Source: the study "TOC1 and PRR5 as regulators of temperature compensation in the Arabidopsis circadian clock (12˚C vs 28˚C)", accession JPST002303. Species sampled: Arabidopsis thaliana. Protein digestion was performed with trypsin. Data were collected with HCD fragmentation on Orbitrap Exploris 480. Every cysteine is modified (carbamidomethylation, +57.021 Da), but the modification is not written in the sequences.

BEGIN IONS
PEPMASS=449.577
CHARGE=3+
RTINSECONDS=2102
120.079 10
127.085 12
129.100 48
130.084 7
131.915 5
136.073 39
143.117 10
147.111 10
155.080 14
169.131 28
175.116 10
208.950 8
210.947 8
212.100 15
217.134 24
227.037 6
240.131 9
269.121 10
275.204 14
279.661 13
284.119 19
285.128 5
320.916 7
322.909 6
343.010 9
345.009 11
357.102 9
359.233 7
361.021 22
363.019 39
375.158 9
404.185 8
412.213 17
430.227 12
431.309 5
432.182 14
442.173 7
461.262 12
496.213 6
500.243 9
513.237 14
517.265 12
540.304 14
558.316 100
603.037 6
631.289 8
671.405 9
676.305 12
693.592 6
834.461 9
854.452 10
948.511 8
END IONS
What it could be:
1) IMGPNYIPGEKK: 99%
Modifications: none; Molecular formula: C61H99N15O17S; Explained intensity: 54%; Cleavages seen: 7 of 11; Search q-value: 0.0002; From protein: Elongation factor 2 (LOS1, Q9ASR1); Location: 411-422; Residues the ladder does not order: I1-P4, G9-E10
Fragment matches: y1-H2O 129.100, y1-NH3 130.084, Imm-Y 136.073, y1 147.111, a2 217.134, internal GPN 269.121, y2 275.204, y5^2+ 279.661, internal PGE 284.119, internal PGEK 412.213, internal GPNY 432.182, y4 461.262, b5-NH3 496.213, b5 513.237, y5-H2O 540.304, y5 558.316, y6 671.405, b6 676.305, y7 834.461, y8 948.511